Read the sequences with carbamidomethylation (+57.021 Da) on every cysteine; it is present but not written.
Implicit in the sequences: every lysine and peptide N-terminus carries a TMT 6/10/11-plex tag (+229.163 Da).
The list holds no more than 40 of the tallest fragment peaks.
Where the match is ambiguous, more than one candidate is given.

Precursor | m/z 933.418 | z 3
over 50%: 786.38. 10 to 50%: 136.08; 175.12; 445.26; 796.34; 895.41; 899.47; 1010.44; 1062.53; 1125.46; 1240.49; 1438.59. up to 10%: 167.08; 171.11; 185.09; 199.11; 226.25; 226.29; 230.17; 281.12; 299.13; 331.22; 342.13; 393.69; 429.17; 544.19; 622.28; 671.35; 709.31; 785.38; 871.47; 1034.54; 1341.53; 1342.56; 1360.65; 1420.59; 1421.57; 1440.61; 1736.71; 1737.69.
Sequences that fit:
1. TNPEDIYPSNPTDDDVSSGSSSER (secure)
Chemical formula: C111[13C]4H177N30[15N]O50
Monoisotopic mass: 2797.2365 Da
Share of listed intensity explained: 94%
Bonds covered: 16 of 23
Residues the ladder does not order: P3-E4, P8-N10, G19-E23
Explained peaks: 136.08 = Y immonium, 167.08 = int(PS-H2O), 171.11 = int(PT-CO), 175.12 = y1+, 185.09 = int(PS), 199.11 = int(PT), 230.17 = tag ion, 281.12 = int(PSN-H2O), 299.13 = int(PSN), 331.22 = b1+, 342.13 = int(PED), 445.26 = b2+, 544.19 = int(PTDDD), 622.28 = y6+, 671.35 = b4+, 709.31 = y7+, 786.38 = b5+, 796.34 = y8+, 871.47 = a6+, 895.41 = y9+, 899.47 = b6+, 1010.44 = y10+, 1034.54 = a7+, 1062.53 = b7+, 1125.46 = y11+, 1240.49 = y12+, 1341.53 = y13+, 1360.65 = b10+, 1420.59 = y14-H2O+, 1421.57 = y14-NH3+, 1438.59 = y14+, 1736.71 = y17+

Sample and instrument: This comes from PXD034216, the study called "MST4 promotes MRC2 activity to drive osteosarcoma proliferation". Origin (species): Homo sapiens. Experimental condition: strain: SaOS-2; material: osteosarcoma cells; tmt mix: MST4 overexpression and empty vector control, three replicates each. Digestion of the proteins employed trypsin. Note that the data were acquired on Orbitrap Fusion with HCD fragmentation.